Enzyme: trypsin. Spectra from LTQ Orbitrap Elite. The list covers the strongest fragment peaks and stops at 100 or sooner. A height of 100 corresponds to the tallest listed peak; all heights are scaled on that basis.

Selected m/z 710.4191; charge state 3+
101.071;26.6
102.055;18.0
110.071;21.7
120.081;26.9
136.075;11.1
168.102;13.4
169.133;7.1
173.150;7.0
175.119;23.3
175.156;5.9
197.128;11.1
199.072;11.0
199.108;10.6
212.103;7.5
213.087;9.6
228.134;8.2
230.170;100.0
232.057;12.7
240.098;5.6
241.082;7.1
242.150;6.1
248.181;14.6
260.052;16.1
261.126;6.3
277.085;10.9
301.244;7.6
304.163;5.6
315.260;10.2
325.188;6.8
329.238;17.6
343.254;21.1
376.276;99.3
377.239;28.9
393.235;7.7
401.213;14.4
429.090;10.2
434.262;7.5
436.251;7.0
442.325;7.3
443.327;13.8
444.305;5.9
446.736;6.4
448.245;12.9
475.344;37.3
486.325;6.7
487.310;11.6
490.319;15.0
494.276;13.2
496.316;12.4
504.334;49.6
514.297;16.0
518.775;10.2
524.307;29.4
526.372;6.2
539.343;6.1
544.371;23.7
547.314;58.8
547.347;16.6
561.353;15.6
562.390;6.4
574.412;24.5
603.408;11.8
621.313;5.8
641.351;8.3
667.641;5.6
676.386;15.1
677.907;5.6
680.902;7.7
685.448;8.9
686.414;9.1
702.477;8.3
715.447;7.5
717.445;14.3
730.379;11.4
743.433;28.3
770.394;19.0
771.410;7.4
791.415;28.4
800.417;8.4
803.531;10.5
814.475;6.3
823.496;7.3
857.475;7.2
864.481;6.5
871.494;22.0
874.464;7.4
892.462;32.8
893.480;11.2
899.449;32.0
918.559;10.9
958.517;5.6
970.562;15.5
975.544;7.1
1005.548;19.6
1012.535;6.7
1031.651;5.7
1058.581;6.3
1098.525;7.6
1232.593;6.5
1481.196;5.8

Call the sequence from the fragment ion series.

Converting the precursor at m/z 710.4191 (3+) to neutral mass gives 2128.235 Da.

We read the y series from the C-terminus, starting from water plus a proton (19.018):
y1 376.276: +357.258 = K(+229.16)
y2 475.344: +99.068 = V
y3 574.412: +99.068 = V
y4 702.477: +128.065 = Q
y5 803.531: +101.054 = T
y6 918.559: +115.028 = D
Whole peptide (MH+) minus the last y ion: 1210.68 = an unassigned stretch

b ions in order from the N-terminus, measured from a proton (1.007):
b2 448.245: +447.238 = a gap, perhaps A + M(+15.99), or M + S, after taking off the terminal +229.16
b3 547.314: +99.069 = V
b5 743.433: +196.119 = a gap, perhaps P + V
b6 871.494: +128.061 = Q
b7 970.562: +99.068 = V

b 970.562 plus y 918.559 differs from the neutral mass plus two protons by 241.13 = a gap, perhaps L/I + Q

What the steps support is [447.238]V[196.119]QV[241.13]DTQVVK(+229.16); they leave the rest open.

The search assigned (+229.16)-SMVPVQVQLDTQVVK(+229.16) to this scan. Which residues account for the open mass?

447.238 Da is (+229.16)-SM, whose residues add up to 447.235.
196.119 Da is PV, whose residues add up to 196.121.
241.13 Da is QL, whose residues add up to 241.143.
The whole peptide comes to 2128.233 Da, against 2128.235 measured.

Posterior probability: 99%
Matched peaks: 101.07 (imm(Q)), 230.17 (cleaved tag), 325.19 (int(PVQ)), 376.28 (y1), 448.25 (b2), 475.34 (y2), 547.31 (b3), 574.41 (y3), 685.45 (y4-17), 702.48 (y4), 743.43 (b5), 803.53 (y5), 871.49 (b6), 918.56 (y6), 970.56 (b7)